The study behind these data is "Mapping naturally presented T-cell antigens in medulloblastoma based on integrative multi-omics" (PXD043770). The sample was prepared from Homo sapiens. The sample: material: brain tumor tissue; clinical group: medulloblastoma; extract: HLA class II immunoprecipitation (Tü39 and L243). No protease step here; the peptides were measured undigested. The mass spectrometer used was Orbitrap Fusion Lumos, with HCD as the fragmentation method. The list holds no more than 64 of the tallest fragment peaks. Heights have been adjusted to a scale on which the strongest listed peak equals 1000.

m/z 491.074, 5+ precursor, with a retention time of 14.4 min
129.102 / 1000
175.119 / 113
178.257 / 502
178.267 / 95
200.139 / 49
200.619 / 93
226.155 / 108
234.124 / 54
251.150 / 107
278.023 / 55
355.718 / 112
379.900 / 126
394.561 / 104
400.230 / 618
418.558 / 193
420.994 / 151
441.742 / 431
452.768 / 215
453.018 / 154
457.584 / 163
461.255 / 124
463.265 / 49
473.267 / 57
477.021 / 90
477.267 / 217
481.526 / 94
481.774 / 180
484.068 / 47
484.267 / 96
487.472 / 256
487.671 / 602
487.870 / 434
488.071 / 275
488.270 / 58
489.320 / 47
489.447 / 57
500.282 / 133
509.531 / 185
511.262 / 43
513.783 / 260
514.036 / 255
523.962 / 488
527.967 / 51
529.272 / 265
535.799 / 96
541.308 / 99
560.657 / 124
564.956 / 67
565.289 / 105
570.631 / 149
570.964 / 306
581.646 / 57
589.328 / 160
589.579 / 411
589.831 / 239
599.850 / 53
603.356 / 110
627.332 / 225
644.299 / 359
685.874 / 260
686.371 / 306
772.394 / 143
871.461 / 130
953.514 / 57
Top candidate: PKRKAEGDAKGDKAKVKDEPQR
Confidence: 99%
Modifications: none
Monoisotopic mass: 2450.3354 Da
Matched intensity: 53%
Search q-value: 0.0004
From protein: Non-histone chromosomal protein HMG-17 (HMGN2, P05204)
Fragment assignments: {"y1": 175.12, "y3": 400.23, "y3++": 200.62, "y4": 529.27, "y5": 644.30, "y6": 772.39, "y7": 871.46, "y8++": 500.28, "y9++": 535.80, "y10++": 599.85, "y12++": 685.87, "y12+++": 457.58, "y14+++": 523.96, "b2": 226.16, "b6++": 355.72, "b8++": 441.74, "b9": 953.51, "b10++": 541.31, "b12++": 627.33, "b12+++": 418.56, "b13+++": 461.26, "b16+++": 560.66, "b17+++": 603.36, "y4-H2O": 511.26, "p-H2O^5": 487.47, "p-NH3^5": 487.67, "internal KA": 200.14, "p-NH3^5 13C": 487.87, "p-NH3^5 13C2": 488.07, "p-NH3^5 13C3": 488.27, "y12++ 13C": 686.37}